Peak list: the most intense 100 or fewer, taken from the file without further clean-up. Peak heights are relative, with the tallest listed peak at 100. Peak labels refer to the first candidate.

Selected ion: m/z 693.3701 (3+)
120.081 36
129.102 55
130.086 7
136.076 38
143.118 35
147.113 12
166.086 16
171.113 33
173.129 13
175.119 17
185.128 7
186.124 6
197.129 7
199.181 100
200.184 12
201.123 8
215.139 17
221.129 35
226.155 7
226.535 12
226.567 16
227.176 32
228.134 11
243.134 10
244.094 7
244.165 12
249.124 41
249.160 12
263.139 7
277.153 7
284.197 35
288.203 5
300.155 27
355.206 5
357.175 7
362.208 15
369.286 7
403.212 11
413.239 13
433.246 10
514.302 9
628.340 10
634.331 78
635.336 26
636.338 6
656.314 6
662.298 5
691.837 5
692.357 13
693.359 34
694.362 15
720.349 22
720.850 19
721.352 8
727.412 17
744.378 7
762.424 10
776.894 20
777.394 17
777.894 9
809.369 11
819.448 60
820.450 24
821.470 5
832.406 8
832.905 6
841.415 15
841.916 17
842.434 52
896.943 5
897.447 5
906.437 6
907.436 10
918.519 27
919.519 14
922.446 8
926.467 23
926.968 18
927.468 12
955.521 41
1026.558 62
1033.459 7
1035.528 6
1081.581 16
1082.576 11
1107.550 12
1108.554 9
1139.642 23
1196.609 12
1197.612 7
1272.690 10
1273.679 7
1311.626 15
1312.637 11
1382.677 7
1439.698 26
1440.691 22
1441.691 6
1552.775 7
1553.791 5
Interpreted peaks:
immonium F: 120.08
immonium Y: 136.08
int. IG-CO: 143.12
int. IG: 171.11
y1: 175.12
int. GK: 186.12
a2: 199.18
a2 isotope: 200.18
int. IE-CO: 215.14
int. KP: 226.16
b2: 227.18
int. IE: 243.13
int. GAD: 244.09
int. YV: 263.14
b3: 284.20
int. GIE: 300.16
int. LGAD: 357.18
int. IGIE: 413.24
y5: 634.33
y5 isotope: 635.34
y5 2nd isotope: 636.34
y11²⁺: 656.31
y13²⁺: 720.35
y13²⁺ isotope: 720.85
y13²⁺ 2nd isotope: 721.35
y6: 762.42
y14²⁺: 776.89
y14²⁺ isotope: 777.39
y14²⁺ 2nd isotope: 777.89
y7: 819.45
y7 isotope: 820.45
y15-H2O²⁺: 832.41
y15-H2O²⁺ isotope: 832.91
y15²⁺: 841.42
y15²⁺ isotope: 841.92
y8: 918.52
y8 isotope: 919.52
y17²⁺: 926.47
y17²⁺ isotope: 926.97
y17²⁺ 2nd isotope: 927.47
y9: 1081.58
y9 isotope: 1082.58
y10: 1196.61
y10 isotope: 1197.61
y11: 1311.63
y11 isotope: 1312.64
y12: 1382.68
y13: 1439.70
y13 isotope: 1440.69
y13 2nd isotope: 1441.69
y14: 1552.78
y14 isotope: 1553.79
Best match: IIGIELGADDYVGKPFNTR
ID confidence: near certain
Calculated mass: 2077.0844 Da; Error: +2.0 ppm; Matched intensity: 59%; Source protein: Response regulator with CheY-like receiver domain and winged-helix DNA-binding domain (Ferpe_1799, H9UEA9); Observed mass: 2077.088 Da; Residues whose order the peaks leave open: P15-T18

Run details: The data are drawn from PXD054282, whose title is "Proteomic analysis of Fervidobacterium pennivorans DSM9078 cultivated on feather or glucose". Origin (species): Fervidobacterium pennivorans DSM 9078. Protein cleavage by trypsin. Acquisition instrument: Orbitrap Exploris 480.